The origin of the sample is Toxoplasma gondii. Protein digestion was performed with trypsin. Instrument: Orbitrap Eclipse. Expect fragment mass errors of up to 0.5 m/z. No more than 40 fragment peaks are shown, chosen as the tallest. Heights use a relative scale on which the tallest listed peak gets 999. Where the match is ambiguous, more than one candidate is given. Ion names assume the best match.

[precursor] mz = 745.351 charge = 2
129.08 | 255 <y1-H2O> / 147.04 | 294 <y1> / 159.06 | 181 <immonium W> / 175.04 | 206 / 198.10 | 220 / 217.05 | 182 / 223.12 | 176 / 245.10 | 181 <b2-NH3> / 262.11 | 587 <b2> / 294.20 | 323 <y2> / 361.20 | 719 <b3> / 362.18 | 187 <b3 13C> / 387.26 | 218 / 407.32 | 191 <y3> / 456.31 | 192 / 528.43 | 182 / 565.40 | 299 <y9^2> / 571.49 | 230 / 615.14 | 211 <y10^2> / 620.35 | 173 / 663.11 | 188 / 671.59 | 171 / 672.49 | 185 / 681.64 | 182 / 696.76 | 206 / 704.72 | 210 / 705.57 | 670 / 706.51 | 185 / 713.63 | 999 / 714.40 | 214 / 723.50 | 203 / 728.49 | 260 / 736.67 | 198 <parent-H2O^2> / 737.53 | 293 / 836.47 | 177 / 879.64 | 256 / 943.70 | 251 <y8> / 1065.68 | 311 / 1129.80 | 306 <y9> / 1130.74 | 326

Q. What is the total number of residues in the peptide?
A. The peptide is 12 residues long.

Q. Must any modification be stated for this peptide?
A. Yes, the peptide carries oxidation on M1 and oxidation on M11.

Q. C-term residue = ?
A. Lysine (K).

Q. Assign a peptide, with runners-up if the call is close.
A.
1. M[Oxidation]NVWGNHDLLM[Oxidation]K - high

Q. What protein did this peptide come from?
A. Cytochrome C oxidase subunit IIa, putative (TGME49_226590, S8EUP1), residues 230 to 241.

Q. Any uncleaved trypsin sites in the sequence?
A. Count: 0.